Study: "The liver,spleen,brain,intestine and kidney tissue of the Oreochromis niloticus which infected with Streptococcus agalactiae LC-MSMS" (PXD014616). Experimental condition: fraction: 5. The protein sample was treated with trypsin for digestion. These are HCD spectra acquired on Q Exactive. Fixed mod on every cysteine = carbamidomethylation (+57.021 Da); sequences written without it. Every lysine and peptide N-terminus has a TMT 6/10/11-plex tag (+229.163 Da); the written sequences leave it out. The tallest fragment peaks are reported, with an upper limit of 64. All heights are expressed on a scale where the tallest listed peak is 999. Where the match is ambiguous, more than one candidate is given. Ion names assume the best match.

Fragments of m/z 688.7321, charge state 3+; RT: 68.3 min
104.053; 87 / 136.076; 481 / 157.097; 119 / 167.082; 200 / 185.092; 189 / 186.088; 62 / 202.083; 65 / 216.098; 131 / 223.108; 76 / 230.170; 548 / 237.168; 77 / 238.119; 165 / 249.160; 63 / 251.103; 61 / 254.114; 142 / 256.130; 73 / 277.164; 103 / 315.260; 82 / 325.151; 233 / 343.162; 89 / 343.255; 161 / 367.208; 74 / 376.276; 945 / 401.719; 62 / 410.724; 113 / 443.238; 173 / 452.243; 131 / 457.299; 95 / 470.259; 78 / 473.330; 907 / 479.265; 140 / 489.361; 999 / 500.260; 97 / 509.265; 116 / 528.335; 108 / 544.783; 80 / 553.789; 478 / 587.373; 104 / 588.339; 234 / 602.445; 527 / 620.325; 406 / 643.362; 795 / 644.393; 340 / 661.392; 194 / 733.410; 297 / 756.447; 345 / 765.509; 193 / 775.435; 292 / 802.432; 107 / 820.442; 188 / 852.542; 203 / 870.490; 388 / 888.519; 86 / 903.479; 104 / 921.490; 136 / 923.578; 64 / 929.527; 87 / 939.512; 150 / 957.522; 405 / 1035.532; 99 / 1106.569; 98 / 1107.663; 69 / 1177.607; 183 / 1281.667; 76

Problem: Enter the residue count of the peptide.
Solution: Number of residues: 15.

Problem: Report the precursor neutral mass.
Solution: Using (m/z − 1.00728) × 3, the mass is 2063.174 Da.

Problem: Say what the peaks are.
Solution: imm(Y) (136.076) | int(SP-CO) (157.097) | int(SP-H2O) (167.082) | int(SP) (185.092) | int(NA) (186.088) | int(NS) (202.083) | int(SY-CO) (223.108) | cleaved tag (230.170) | int(PSA-H2O) (238.119) | int(SY) (251.103) | int(PSA) (256.130) | a1 (315.260) | int(DIN) (343.162) | b1 (343.255) | y1 (376.276) | b2 (457.299) | y2 (489.361) | b3 (528.335) | y3 (602.445) | b4 (643.362) | b5 (756.447) | y4 (765.509) | y5 (852.542) | b6 (870.490) | y6 (923.578) | a7 (929.527) | b7-H2O (939.512) | b7 (957.522) | y8 (1107.663) | b11-H2O (1281.667)

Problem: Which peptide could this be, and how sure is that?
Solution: LNADINSPSASYILK, probability 0.99
Apparently also in the isolation window: AFGDLSTNAAIMGNPK (3+, m/z 689.04): y2 (473.330) | y3 (587.373) | b4 (620.325) | y4 (644.393) | b5 (733.410) | y5 (775.435) | b6 (820.442) | y6 (888.519) | b7 (921.490) | b8 (1035.532) | b9 (1106.569) | b10 (1177.607)